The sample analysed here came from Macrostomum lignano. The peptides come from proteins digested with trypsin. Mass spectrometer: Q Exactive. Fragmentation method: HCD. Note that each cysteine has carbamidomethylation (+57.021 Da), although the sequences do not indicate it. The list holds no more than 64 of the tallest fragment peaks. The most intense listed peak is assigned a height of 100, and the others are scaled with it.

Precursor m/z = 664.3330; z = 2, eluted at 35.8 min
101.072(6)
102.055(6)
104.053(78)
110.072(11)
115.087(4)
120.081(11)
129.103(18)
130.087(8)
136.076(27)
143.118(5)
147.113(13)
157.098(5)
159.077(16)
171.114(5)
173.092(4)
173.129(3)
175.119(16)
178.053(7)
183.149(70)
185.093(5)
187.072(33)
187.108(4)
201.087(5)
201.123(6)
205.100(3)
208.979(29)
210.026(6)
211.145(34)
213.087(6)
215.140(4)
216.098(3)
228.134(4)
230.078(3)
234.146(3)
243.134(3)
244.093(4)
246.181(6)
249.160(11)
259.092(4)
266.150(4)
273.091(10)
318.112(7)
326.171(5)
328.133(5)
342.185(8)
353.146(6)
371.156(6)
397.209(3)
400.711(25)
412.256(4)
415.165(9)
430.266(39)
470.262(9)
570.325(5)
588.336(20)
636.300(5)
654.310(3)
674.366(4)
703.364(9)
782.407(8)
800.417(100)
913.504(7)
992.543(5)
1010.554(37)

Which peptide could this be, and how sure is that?
DAMPLPDGTPSVK, probability 0.99

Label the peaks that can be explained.
m/z 147.113: y1
m/z 246.181: y2
m/z 430.266: y4
m/z 588.336: y6
m/z 703.364: y7
m/z 800.417: y8
m/z 400.711: y8²⁺
m/z 913.504: y9
m/z 1010.554: y10
m/z 187.072: b2
m/z 318.112: b3
m/z 415.165: b4
m/z 129.103: y1-H2O
m/z 130.087: y1-NH3
m/z 412.256: y4-H2O
m/z 570.325: y6-H2O
m/z 782.407: y8-H2O
m/z 992.543: y10-H2O
m/z 159.077: a2
m/z 157.098: int. PS-CO
m/z 183.149: int. PL-CO
m/z 185.093: int. PS
m/z 187.108: int. SV
m/z 211.145: int. PL
m/z 213.087: int. PD
m/z 326.171: int. LPD
m/z 342.185: int. MPL
m/z 371.156: int. PDGT
m/z 104.053: imm. M

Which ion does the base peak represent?
m/z 800.417 is y8: the last 8 residues (PDGTPSVK), charge 1+.